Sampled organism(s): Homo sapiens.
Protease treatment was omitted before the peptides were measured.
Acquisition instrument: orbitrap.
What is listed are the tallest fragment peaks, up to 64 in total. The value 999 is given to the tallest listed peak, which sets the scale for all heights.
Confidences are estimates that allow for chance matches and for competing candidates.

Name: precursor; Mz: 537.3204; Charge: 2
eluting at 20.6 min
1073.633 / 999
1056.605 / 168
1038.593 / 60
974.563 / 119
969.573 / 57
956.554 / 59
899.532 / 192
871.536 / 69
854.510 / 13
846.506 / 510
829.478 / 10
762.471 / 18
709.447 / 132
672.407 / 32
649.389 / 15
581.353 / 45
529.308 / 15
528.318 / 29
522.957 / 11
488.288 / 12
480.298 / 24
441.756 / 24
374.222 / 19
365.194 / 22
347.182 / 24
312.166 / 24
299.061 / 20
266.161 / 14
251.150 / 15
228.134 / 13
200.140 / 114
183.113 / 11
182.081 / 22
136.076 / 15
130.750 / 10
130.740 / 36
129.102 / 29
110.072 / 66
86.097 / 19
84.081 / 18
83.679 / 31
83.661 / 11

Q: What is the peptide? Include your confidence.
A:
- NIHKRIHGV: 99%

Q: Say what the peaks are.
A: 312.166 y3, 581.353 y5, 709.447 y6, 846.506 y7, 480.298 y8²⁺, 228.134 b2, 365.194 b3, 649.389 b5, 762.471 b6, 899.532 b7, 956.554 b8, 829.478 y7-NH3, 347.182 b3-H2O, 441.756 b7-NH3²⁺, 200.140 a2, 871.536 a7, 528.318 parent-H2O²⁺, 1073.633 parent, 251.150 int(IH), 266.161 int(HK), 84.081 immonium K-NH3, 86.097 immonium L/I, 110.072 immonium H

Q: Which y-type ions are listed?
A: y3, y5, y6, y7 and y8.